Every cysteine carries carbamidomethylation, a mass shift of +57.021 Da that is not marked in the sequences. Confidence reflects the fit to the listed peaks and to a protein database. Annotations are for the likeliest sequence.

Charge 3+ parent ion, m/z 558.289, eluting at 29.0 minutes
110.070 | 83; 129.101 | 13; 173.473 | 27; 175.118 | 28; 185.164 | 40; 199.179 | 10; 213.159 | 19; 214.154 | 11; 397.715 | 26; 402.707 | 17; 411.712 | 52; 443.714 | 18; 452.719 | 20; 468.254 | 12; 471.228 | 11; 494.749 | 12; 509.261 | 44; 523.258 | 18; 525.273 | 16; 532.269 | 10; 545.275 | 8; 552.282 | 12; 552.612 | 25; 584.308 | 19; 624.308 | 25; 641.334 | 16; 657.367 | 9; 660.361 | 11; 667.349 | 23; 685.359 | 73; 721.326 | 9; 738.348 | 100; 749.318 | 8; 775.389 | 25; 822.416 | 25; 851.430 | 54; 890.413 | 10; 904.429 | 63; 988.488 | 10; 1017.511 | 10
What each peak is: {"y1": 175.118, "y4": 523.258, "y5": 624.308, "y6": 738.348, "y7": 851.430, "y8": 988.488, "y8^2": 494.749, "y9^2": 545.275, "b4": 471.228, "b5": 584.308, "b6": 685.359, "b7": 822.416, "b7^2": 411.712, "b8^2": 468.254, "b9^2": 525.273, "y6-NH3": 721.326, "b6-H2O": 667.349, "b7-H2O^2": 402.707, "a6": 657.367, "parent-H2O^3": 552.282, "parent-NH3^3": 552.612, "imm H": 110.070}
Best hit: RNEAITHINTGYQR (confidence 0.99)
Elemental formula: C70H113N25O23 | Monoisotopic mass: 1671.8441 Da | Share of listed intensity explained: 63% | Order taken from the database: R1-A4, G11-Q13

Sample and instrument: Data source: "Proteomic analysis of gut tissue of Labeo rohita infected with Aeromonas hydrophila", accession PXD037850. The sample originates from Labeo rohita. SDS lysis, FASP trypsin digestion, C18 tip cleanup; 1 ug peptides on Easy-nLC 1200 with Orbitrap Fusion, 120 min gradient, DDA, label-free quantification. Sample conditions: material: intestine tissue; treatment: vehicle (PBS injection); time: 48 hours post infection. The proteins underwent trypsin digestion. Mass spectrometer Orbitrap Fusion, fragmentation HCD.